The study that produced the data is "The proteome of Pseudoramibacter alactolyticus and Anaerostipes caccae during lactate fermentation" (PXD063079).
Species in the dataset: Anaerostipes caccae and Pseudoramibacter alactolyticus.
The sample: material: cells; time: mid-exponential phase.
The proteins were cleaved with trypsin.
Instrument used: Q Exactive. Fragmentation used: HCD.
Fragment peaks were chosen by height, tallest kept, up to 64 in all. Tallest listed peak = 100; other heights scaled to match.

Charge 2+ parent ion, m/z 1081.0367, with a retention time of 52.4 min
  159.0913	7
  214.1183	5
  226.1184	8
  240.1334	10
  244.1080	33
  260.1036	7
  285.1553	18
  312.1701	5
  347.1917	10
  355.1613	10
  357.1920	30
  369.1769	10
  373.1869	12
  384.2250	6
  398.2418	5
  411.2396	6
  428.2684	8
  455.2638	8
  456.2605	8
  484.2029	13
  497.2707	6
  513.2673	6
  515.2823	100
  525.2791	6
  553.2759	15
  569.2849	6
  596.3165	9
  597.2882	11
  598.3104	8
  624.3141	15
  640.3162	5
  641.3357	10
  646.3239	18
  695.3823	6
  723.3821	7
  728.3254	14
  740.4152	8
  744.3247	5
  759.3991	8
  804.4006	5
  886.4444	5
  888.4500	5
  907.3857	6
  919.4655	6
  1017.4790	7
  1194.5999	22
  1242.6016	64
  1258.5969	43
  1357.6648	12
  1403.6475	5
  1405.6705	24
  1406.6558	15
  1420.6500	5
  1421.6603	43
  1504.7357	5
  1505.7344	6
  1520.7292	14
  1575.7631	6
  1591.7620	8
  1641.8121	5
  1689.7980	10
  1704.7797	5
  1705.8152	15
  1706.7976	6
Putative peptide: WGLVNAVYP(+15.99)QEELMPAAEK, 99%
PTMs: oxidation on P9
Chemical formula: C98H149N23O30S
Monoisotopic mass: 2160.0561 Da
Precursor mass error: +1.3 ppm
Share of listed intensity explained: 58%
Bond coverage: 12 of 18
Organism: Pseudoramibacter alactolyticus
Measured neutral mass: 2160.059 Da
Order taken from the database: W1-G2, P9-E11, P15-A16, A17-K19
Peaks accounted for:
347.1917 y3 +AEK
515.2823 y5 +PA
646.3239 y6 +M
759.3991 y7 +L
888.4500 y8 +E
1258.5969 y11 +P(+15.99)QE
1421.6603 y12 +Y
1520.7292 y13 +V
1591.7620 y14 +A
1705.8152 y15 +N
244.1080 b2 +WG
357.1920 b3 +L
456.2605 b4 +V
641.3357 b6 +NA
740.4152 b7 +V
497.2707 y5-H2O
1403.6475 y12-H2O
553.2759 b5-NH3
624.3141 b6-NH3
723.3821 b7-NH3
886.4444 b8-NH3
428.2684 a4
214.1183 internal-VN
240.1334 internal-PAA
285.1553 internal-VNA
369.1769 internal-PAAE
384.2250 internal-GLVN
398.2418 internal-LVNA
744.3247 internal-P(+15.99)QEELM
159.0913 W immonium